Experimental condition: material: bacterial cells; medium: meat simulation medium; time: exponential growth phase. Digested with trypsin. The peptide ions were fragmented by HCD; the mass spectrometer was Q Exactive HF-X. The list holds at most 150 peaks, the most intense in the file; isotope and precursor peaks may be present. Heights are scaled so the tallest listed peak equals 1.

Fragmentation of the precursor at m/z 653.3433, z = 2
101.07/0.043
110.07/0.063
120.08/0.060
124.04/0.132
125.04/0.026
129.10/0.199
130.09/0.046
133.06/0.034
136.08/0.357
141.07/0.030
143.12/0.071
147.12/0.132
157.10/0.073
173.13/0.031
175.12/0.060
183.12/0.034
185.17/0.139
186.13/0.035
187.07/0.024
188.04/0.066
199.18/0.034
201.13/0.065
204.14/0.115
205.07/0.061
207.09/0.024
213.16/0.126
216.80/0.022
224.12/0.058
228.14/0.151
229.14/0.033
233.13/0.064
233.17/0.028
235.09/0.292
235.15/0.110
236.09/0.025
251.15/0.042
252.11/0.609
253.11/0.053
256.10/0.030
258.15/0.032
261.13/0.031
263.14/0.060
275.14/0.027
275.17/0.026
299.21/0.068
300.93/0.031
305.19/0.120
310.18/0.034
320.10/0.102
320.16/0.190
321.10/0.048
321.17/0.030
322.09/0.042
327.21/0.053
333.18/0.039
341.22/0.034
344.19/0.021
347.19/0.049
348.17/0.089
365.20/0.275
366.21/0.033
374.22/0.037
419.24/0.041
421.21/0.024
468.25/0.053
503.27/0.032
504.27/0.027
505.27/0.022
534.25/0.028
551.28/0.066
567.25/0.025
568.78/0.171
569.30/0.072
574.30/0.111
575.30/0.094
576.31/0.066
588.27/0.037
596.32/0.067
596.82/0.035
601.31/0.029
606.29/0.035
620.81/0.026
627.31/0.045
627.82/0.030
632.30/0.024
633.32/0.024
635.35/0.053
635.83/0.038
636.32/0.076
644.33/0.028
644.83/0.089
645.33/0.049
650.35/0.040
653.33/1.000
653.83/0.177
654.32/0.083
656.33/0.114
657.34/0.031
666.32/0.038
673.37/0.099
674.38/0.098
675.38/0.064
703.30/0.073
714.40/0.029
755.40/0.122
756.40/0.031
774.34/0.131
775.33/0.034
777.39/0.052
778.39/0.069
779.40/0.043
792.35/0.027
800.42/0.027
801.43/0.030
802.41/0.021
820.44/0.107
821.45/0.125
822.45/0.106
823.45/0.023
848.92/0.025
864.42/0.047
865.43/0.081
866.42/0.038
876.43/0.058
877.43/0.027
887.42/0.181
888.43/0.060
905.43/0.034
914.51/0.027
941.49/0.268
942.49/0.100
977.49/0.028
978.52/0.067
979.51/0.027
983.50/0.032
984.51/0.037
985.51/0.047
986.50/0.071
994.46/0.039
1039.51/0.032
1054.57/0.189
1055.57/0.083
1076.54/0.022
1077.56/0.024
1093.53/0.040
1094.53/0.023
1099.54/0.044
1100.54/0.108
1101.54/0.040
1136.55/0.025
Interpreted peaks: 147.12 y(1), 204.14 y(2), 305.19 y(3), 468.25 y(4), 569.30 y(5), 656.33 y(6), 755.40 y(7), 941.49 y(8), 1054.57 y(9), 596.32 y(10) 2+, 252.11 b(2), 365.20 b(3), 551.28 b(4), 650.35 b(5), 129.10 y(1)-H2O, 130.09 y(1)-NH3, 186.13 y(2)-H2O, 235.09 b(2)-NH3, 347.19 b(3)-H2O, 348.17 b(3)-NH3, 534.25 b(4)-NH3, 633.32 b(5)-NH3, 224.12 a(2), 644.83 parent-NH3 2+, 110.07 imm H, 136.08 imm Y, 236.09 b(2)-NH3 isotope, 253.11 b(2) isotope, 596.82 y(10) 2+ isotope, 645.33 parent-NH3 2+ isotope, 657.34 y(6) isotope, 942.49 y(8) isotope, 1055.57 y(9) isotope
Call: NHLWVSTYTGK (confidence 99%)
Modifications: none
Chemical formula: C60H88N16O17
Theoretical neutral mass: 1304.6513 Da
Matched intensity: 35%
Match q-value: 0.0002
From protein: GTPase HflX (hflX, A0A2X0R3B1)
Protein's organism: Brochothrix thermosphacta
Observed mass: 1304.672 Da
Likely also present: VGAVISPGSEM[Oxidation]LK (2+, m/z 652.36): 157.10 b(2), 228.14 b(3), 327.21 b(4), 777.39 y(7), 864.42 y(8)